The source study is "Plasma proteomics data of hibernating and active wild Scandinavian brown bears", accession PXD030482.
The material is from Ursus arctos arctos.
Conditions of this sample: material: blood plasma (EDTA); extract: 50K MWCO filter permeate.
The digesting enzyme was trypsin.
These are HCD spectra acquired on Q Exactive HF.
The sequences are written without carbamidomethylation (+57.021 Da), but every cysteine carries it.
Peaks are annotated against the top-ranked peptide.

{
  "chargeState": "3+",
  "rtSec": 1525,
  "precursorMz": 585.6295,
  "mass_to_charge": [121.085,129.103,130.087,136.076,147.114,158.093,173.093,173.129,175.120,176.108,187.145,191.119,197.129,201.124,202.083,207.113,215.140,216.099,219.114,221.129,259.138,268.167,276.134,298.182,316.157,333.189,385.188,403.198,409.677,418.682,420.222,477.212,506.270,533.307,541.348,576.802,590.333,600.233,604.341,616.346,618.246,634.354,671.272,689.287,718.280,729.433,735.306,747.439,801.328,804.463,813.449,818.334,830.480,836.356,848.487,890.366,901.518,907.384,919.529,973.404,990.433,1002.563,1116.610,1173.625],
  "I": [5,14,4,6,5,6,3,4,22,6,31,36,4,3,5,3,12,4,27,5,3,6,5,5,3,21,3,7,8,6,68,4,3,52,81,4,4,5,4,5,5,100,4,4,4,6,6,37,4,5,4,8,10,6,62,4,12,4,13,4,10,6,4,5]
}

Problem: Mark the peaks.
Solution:
- 158.093: y1-NH3
- 173.093: internal TA
- 173.129: internal IS-CO
- 175.120: y1
- 187.145: internal TL-CO
- 191.119: a2
- 197.129: internal TL-H2O
- 201.124: internal IS
- 202.083: internal SN
- 215.140: internal TL
- 216.099: internal NT
- 219.114: b2
- 259.138: y2-NH3
- 276.134: b3
- 333.189: y3
- 403.198: y4-NH3
- 420.222: y4
- 477.212: b5
- 533.307: y5
- 616.346: y6-H2O
- 634.354: y6
- 718.280: b8-NH3
- 729.433: y7-H2O
- 735.306: b8
- 747.439: y7
- 830.480: y8-H2O
- 836.356: b9
- 848.487: y8
- 890.366: b10-NH3
- 901.518: y9-H2O
- 919.529: y9
- 990.433: b11-H2O
- 1002.563: y10-H2O
- 1116.610: y11-H2O
- 1173.625: y12-H2O

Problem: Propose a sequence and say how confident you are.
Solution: FAGSNSGNTATLTISGTR
Estimated probability: 99%

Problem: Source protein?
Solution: Ig-like domain-containing protein (A0A452SXD3, Ursus maritimus), residues 116 to 133.

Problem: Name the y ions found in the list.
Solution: y1, y3, y4, y5, y6, y7, y8 and y9.

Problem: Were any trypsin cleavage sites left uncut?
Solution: No missed cleavages.